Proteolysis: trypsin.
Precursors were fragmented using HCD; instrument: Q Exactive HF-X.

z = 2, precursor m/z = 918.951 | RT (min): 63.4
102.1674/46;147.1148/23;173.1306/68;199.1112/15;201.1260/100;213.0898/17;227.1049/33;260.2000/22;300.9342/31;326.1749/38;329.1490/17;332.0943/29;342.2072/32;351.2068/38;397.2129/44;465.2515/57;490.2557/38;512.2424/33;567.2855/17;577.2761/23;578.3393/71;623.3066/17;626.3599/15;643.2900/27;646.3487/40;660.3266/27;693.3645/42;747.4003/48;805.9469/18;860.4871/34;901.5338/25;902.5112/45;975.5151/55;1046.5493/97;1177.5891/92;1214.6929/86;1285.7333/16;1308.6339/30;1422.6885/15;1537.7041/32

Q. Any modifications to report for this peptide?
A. No modification to report.

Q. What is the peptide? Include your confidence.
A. SLVDNMMADITGVDDIK
Match confidence: 99%

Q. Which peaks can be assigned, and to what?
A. y(1) (147.1148), a(2) (173.1306), b(2) (201.1260), y(2) (260.2000), internal VDN (329.1490), b(4)-H2O (397.2129), y(4) (490.2557), b(5)-NH3 (512.2424), b(6)-NH3 (643.2900), y(6) (646.3487), y(7) (747.4003), y(8) (860.4871), y(9) (975.5151), y(10) (1046.5493), y(11) (1177.5891), y(12) (1308.6339), y(13) (1422.6885), y(14) (1537.7041)

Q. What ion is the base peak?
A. The peak at m/z 201.1260 is the ion b(2), which here means the first 2 residues (SL), charge 1+.